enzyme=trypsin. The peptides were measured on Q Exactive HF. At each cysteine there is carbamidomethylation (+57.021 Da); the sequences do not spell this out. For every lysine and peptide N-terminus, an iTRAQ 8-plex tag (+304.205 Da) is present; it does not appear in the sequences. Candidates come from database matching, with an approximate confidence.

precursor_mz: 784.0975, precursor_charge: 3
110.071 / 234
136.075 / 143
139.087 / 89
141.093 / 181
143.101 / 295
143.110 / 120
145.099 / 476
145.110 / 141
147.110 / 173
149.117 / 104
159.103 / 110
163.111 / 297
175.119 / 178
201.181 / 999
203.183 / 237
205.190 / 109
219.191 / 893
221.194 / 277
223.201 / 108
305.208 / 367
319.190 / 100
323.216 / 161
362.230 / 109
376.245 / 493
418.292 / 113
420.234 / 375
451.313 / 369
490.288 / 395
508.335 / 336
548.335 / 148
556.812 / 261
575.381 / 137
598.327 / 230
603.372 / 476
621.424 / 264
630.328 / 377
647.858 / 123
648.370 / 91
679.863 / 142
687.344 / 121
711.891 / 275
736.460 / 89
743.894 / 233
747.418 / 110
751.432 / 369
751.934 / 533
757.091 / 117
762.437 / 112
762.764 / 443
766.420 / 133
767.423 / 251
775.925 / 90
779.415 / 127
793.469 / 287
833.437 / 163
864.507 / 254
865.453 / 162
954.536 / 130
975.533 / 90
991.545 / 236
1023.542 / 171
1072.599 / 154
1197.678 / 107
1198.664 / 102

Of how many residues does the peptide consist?
Length: 13 residues.

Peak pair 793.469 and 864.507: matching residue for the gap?
Gap: 71.038 | Match: alanine (A) | Residue mass: 71.037

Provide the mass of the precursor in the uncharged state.
2349.271 Da = 3 × (m/z − 1.00728).

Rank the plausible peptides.
1. DKEMM(+15.99)VQAGDLGK - 95%
2. DKEM(+15.99)MVQAGDLGK - 5%

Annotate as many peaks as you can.
- b1, 420.234
- y1, 451.313
- y2, 508.335
- b4^2, 556.812
- y3, 621.424
- b5^2, 630.328
- b6^2, 679.863
- y4, 736.460
- b7^2, 743.894
- prec-CH4SO^3, 762.764
- b8^2, 779.415
- y5, 793.469
- y6, 864.507
- b10^2, 865.453
- y7-NH3, 975.533

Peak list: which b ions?
b1, b4, b5, b6, b7, b8 and b10.